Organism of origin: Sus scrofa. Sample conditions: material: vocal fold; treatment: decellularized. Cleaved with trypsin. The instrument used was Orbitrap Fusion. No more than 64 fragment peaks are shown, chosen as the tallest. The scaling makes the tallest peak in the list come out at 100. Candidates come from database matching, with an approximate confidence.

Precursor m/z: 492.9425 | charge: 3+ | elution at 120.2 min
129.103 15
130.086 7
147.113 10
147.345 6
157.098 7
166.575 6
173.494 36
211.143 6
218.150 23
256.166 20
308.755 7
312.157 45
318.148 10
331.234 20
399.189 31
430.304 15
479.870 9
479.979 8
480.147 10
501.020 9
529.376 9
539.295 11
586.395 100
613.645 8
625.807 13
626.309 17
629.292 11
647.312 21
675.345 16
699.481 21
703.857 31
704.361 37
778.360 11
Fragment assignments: 586.395 is y(6), 312.157 is internal PVD, 399.189 is internal SPVD, 218.150 is y(2), 699.481 is y(7), 647.312 is b(6), 256.166 is internal GVV, 331.234 is y(3), 430.304 is y(4), 129.103 is y(1)-H2O, 629.292 is b(6)-H2O, 318.148 is b(3)-H2O, 147.113 is y(1), 529.376 is y(5), 130.086 is y(1)-NH3, 157.098 is internal GV
Sequence: FTSPVDMLGVVLAK (prob. 99%)
Modified residues: none; Molecular formula: C68H113N15O19S; Calculated monoisotopic mass: 1475.8058 Da; Precursor error: -0.1 ppm; Backbone bonds with an ion: 8 of 13; Stretches of unproven order: F1-D6